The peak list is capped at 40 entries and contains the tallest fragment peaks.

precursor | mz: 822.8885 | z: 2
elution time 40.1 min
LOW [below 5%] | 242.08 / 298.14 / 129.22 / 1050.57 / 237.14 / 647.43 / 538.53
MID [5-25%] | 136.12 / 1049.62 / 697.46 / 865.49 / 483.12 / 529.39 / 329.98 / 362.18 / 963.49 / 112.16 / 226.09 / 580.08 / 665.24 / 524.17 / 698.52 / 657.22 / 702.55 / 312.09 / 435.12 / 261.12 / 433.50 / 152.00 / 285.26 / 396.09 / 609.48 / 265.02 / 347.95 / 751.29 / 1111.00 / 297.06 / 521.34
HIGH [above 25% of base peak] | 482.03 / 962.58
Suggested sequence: METYASPPAPAPQER
Confidence: confident, 99%
Modified residues: none
Molecular formula: C71H109N19O24S
Precursor error: +0.7 ppm
Intensity explained: 64%
Cleavages seen: 7 of 14
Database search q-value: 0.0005
Protein: Zinc-finger protein (BK022_11980, A0A1S1P0G0)
Taxon: Methylorubrum extorquens
Precursor neutral mass: 1643.762 Da
Peak assignments: y4 (529.39) | y6 (697.46) | y8 (865.49) | y8(2+) (433.50) | y9 (962.58) | y9(2+) (482.03) | y10 (1049.62) | b2 (261.12) | b3 (362.18) | b6-H2O (665.24) | imm(Y) (136.12) | y6+i (698.52) | y9+i (963.49) | y10+i (1050.57)

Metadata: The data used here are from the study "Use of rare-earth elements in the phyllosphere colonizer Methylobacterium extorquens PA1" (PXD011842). The analysed material came from Methylorubrum extorquens PA1. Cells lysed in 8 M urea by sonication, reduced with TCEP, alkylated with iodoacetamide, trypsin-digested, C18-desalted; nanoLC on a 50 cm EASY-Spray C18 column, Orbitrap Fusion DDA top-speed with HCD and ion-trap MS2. Proteolysis was carried out with trypsin. How were the spectra acquired? On Orbitrap Fusion, using HCD. Fragment tolerance: 0.5 m/z.